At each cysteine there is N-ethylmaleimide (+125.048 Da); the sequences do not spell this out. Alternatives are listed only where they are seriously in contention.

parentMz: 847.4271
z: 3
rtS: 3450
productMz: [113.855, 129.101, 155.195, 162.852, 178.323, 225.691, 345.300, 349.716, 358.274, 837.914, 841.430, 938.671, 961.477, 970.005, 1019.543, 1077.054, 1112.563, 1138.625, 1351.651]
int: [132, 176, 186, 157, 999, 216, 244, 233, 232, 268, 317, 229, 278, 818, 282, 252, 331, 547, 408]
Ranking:
#1 ASASADVPQVVIREEDNLEEGRR (0.60)
Explained peaks: y16(2+) 970.005, b12 1138.625, y19(2+) 1112.563, precursor-18(3+) 841.430, y17(2+) 1019.543, y16-17(2+) 961.477, y18(2+) 1077.054

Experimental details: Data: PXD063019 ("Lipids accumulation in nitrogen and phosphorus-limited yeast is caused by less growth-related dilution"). The study's record names Yarrowia lipolytica and Rhodotorula toruloides. The sample: strain: IFO0880; material: cells; method: label-free data-dependent acquisition, Orbitrap Fusion Lumos. Digestion enzyme: trypsin. Ions fragmented via HCD.